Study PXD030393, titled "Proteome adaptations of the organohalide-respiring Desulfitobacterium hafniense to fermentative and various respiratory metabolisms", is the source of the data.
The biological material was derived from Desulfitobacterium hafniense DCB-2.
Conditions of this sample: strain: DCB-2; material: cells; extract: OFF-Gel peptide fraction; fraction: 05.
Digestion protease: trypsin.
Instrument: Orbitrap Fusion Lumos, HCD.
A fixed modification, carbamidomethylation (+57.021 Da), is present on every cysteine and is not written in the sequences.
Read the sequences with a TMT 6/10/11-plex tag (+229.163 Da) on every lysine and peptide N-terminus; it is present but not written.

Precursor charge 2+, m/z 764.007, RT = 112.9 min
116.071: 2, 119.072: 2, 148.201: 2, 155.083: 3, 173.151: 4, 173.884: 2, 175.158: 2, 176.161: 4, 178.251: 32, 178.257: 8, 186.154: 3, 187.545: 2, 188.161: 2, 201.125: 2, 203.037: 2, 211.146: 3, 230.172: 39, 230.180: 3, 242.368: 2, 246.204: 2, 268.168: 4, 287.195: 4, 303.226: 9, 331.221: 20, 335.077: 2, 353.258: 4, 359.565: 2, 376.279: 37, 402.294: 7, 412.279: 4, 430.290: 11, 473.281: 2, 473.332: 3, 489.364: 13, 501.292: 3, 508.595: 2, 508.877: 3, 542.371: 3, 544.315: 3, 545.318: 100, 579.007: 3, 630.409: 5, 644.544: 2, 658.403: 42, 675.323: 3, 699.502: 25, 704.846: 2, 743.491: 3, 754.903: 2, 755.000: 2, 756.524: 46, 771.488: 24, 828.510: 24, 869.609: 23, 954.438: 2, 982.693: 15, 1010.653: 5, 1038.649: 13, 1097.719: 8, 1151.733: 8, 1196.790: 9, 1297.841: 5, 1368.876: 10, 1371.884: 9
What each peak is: 376.279 = y1 | 489.364 = y2 | 699.502 = y4 | 756.524 = y5 | 869.609 = y6 | 982.693 = y7 | 1097.719 = y8 | 1196.790 = y9 | 331.221 = b1 | 430.290 = b2 | 545.318 = b3 | 658.403 = b4 | 771.488 = b5 | 828.510 = b6 | 1038.649 = b8 | 1151.733 = b9 | 412.279 = b2-18 | 303.226 = a1 | 402.294 = a2 | 630.409 = a4 | 743.491 = a5 | 1010.653 = a8 | 755.000 = parent-18(2+) | 155.083 = int. GP | 211.146 = int. PL | 268.168 = int. LGP | 230.172 = whole tag
Match: TVDILGPLIK (prob. 0.99)
Elemental formula: C66[13C]8H129N13[15N]2O18 | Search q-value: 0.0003 | Neutral mass: 1525.999 Da